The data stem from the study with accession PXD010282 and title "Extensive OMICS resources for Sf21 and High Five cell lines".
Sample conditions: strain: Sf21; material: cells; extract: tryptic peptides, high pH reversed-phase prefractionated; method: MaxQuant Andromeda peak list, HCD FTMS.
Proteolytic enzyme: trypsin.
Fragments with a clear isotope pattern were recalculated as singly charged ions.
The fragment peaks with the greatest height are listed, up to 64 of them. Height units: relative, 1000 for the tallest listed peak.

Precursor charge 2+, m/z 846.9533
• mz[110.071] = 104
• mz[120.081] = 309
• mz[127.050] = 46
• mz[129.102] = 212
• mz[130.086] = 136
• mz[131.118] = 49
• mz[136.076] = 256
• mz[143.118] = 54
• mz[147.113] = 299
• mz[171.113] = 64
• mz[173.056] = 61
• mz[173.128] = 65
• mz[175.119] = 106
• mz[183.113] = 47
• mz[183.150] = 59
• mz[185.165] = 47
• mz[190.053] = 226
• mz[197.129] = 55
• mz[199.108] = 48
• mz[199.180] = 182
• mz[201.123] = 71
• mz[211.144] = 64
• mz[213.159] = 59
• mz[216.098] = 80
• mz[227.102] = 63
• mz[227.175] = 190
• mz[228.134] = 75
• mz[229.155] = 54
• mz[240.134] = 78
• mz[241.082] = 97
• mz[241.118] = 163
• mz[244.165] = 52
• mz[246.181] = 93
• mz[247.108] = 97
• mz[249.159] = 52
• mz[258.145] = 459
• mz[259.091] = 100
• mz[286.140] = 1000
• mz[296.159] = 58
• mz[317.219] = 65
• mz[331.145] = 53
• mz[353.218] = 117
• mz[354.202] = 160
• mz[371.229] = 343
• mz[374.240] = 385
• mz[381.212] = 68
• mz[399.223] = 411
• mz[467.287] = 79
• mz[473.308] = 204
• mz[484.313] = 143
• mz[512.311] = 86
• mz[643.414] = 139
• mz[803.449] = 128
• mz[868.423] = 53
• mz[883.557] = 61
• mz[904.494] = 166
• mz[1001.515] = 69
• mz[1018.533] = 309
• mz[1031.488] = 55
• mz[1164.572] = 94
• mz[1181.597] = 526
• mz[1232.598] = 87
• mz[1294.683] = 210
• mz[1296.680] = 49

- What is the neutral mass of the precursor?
  1691.892 Da, calculated as (m/z − 1.00728) × 2.

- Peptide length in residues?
  Its length is 16 residues.

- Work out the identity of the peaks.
  147.113 y1
246.181 y2
317.219 y3
374.240 y4
473.308 y5
643.414 y7
803.449 y8
904.494 y9
1018.533 y10
1181.597 y11
1294.683 y12
173.056 b2
286.140 b3
399.223 b4
512.311 b5
129.102 y1-H2O
130.086 y1-NH3
229.155 y2-NH3
1001.515 y10-NH3
1164.572 y11-NH3
381.212 b4-H2O
258.145 a3
371.229 a4
484.313 a5
143.118 internal-GL-CO
171.113 internal-GL
185.165 internal-LV-CO
199.180 internal-LL-CO
213.159 internal-LV
216.098 internal-NT
227.175 internal-LL
228.134 internal-VGA
331.145 internal-C[Carbamidomethyl]GL
136.076 imm Y

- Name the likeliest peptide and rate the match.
  N[Deamidated]GLLLYNTC[Carbamidomethyl]GLVGAVK (near certain)